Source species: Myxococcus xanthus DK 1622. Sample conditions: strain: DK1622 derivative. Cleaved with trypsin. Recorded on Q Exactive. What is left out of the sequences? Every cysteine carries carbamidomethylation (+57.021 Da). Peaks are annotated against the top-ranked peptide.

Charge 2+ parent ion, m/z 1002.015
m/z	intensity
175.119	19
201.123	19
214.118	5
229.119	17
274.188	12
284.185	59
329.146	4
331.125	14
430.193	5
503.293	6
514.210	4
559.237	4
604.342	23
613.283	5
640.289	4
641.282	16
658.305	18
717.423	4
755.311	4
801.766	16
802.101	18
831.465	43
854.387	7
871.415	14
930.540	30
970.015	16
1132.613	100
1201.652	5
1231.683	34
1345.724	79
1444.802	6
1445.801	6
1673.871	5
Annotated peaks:
mz,ion
175.119,y1 +R
274.188,y2 +V
503.293,y4 +TQ
604.342,y5 +T
717.423,y6 +L
831.465,y7 +N
930.540,y8 +V
1132.613,y10 +MA
1231.683,y11 +V
1345.724,y12 +N
1444.802,y13 +V
1673.871,y15 +DN
229.119,b2 +DL
559.237,b5 +TDN
658.305,b6 +V
871.415,b8 +NV
640.289,b6-H2O
641.282,b6-NH3
854.387,b8-NH3
201.123,a2
214.118,NV internal
329.146,DNV internal
331.125,TDN internal
430.193,TDNV internal
1445.801,y13 13C
Proposed peptide: DLTDNVNVMAVNLTTQVR - very strong
PTMs: none; Formula: C83H143N25O30S; Theoretical neutral mass: 2002.0153 Da; Explained intensity: 80%; Bonds covered: 13 of 17; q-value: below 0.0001; Protein match: histidine kinase (MXAN_6735, Q1CXM1); Precursor neutral mass: 2002.015 Da